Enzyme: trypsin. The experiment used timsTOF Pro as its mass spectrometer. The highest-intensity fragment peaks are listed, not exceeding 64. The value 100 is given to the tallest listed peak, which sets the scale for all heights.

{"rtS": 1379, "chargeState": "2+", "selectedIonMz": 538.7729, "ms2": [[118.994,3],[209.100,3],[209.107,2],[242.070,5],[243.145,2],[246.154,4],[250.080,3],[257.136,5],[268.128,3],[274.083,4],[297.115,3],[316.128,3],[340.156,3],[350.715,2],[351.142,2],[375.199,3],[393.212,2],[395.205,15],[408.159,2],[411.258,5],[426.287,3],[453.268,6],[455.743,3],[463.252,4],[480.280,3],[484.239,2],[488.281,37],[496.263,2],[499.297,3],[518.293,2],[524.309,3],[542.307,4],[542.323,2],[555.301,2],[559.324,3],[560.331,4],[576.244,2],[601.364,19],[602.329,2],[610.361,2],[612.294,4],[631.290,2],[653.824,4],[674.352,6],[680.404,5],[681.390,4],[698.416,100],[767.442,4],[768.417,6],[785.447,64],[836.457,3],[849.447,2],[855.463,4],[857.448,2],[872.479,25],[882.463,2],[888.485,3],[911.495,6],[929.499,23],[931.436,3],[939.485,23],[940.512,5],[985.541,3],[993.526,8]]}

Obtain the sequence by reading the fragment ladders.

In neutral form, the 2+ precursor at m/z 538.7729 has a mass of 1075.531 Da.

From a start of water plus a proton (19.018), the y ions read from the C-terminal end:
y2 246.154: +227.136 = a gap (could be A + R, or L/I + N, or Q + V, in either order)
y3 375.199: +129.045 = E
y4 488.281: +113.082 = L/I
y5 601.364: +113.083 = L/I
y6 698.416: +97.052 = P
y7 785.447: +87.031 = S
y8 872.479: +87.032 = S
y9 929.499: +57.020 = G
MH+ minus the last y ion: 147.04 = M(+15.99)

Sequence with mass gaps: M[Oxidation]GSSPLLE[227.136 Da]. Each L may be isoleucine.

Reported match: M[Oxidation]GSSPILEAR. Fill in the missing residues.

227.136 = AR (calculated 227.138)
The whole peptide comes to 1075.533 Da, against 1075.531 measured.

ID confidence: very strong
Marked peaks:
- y2, 246.154
- b3-H2O, 274.083
- y3, 375.199
- int. SPIL, 411.258
- int. PILE, 453.268
- y4, 488.281
- y5, 601.364
- y6-H2O, 680.404
- y6-NH3, 681.390
- y6, 698.416
- y7-H2O, 767.442
- y7-NH3, 768.417
- y7, 785.447
- y8, 872.479
- y9-H2O, 911.495
- y9, 929.499